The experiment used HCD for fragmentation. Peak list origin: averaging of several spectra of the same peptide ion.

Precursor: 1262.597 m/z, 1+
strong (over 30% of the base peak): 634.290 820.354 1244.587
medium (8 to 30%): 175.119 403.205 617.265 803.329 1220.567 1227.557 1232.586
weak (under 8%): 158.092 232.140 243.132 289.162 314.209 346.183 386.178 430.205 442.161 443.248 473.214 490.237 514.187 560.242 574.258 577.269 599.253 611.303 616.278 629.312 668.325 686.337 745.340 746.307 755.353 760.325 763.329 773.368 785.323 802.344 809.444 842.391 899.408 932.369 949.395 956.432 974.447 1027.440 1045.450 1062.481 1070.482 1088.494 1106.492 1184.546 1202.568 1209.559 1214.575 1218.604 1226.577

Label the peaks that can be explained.
y1 175.119, y2 232.140, int. LE 243.132, y3 289.162, b3 314.209, y4 346.183, y5 403.205, b4 443.248, y6 490.237, y7-17 560.242, y7 577.269, y8-18 616.278, y8-17 617.265, b6 629.312, y8 634.290, b7-18 668.325, b7 686.337, y9-17 746.307, b8-18 755.353, y9 763.329, b8 773.368, y10-18 802.344, y10-17 803.329, y10 820.354, b9-18 842.391, b10-18 899.408, y11-17 932.369, y11 949.395, b11-18 956.432, b11 974.447, y12-17 1045.450, y12 1062.481, b13-18 1070.482, b13 1088.494, parent-18 1244.587

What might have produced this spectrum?
  SLLEGEGSSGGGGR, 0.99

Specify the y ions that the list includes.
y1, y2, y3, y4, y5, y6, y7, y8, y9, y10, y11 and y12.

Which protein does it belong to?
Keratin, type I cytoskeletal 10 (KRT10, P13645), residues 451 to 464.